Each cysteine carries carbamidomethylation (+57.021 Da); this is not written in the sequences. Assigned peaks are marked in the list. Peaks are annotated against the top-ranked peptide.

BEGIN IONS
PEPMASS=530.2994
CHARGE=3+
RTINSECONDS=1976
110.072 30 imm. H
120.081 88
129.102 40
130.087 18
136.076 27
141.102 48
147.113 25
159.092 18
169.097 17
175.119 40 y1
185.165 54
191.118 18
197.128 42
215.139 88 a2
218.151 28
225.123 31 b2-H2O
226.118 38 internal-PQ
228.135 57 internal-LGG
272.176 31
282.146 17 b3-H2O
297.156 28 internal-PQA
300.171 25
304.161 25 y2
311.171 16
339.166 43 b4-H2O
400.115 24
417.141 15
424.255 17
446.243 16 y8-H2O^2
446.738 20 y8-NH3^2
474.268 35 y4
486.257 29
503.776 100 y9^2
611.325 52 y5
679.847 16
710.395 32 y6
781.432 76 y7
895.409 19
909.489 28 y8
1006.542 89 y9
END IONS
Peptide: ELGGLLPQAVHGLER, probability 99%
PTMs: none
Theoretical neutral mass: 1587.8733 Da
Error: +1.9 ppm
Explained intensity: 58%
Backbone bonds with an ion: 8 of 14
Neutral mass: 1587.876 Da
Residues the ladder does not order: E1-L6, G12-L13

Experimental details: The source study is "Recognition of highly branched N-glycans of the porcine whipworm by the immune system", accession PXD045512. The sample was obtained from Trichuris suis. Digestion was done with trypsin. The experiment used Q Exactive as its mass spectrometer.